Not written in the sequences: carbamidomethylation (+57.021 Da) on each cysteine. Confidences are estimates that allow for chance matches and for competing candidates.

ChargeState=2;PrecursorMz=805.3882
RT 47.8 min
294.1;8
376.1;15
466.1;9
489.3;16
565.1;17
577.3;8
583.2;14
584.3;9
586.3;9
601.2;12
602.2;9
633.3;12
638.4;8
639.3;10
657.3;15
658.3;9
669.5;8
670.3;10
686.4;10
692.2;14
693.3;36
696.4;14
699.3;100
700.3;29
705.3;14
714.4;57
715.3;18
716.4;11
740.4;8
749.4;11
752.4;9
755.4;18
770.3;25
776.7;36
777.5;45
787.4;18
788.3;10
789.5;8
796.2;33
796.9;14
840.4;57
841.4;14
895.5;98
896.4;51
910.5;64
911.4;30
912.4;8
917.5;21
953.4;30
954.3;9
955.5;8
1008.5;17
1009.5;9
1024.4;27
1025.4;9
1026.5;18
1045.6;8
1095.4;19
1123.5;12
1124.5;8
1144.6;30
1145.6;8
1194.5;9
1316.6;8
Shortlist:
1. ISWQAAIFKVGDDC | 99%
Modified residues: only the fixed ones
Chemical formula: C72H108N18O22S
Theoretical neutral mass: 1608.7606 Da
Cleavages seen: 9 of 13
Measured neutral mass: 1608.762 Da
Peptide ends: one end was not made by the enzyme
Order not fixed by the main ion series: I1-S2, W3-Q4, G11-D12, D13-C14
Assignments:
y2 294.1
y4 466.1
y5 565.1
b5 586.3
b6-H2O 639.3
b6 657.3
y6 693.3
y12++ 705.3
b7-H2O 752.4
b7 770.3
p-H2O++ 796.2
y7 840.4
y7 iso1 841.4
b8 917.5
y8 953.4
y8 iso1 954.3
y9 1024.4
y9 iso1 1025.4
b9 1045.6
y10 1095.4
b10 1144.6
b10 iso1 1145.6
b12 1316.6

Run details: Recorded for this sample: run type: standard; material: synthetic tryptic peptide pool. The mass spectrometer used was Orbitrap Fusion ETD, with CID as the fragmentation method. Expect fragment mass errors of up to 0.5 m/z. These are synthetic peptides, not a digest.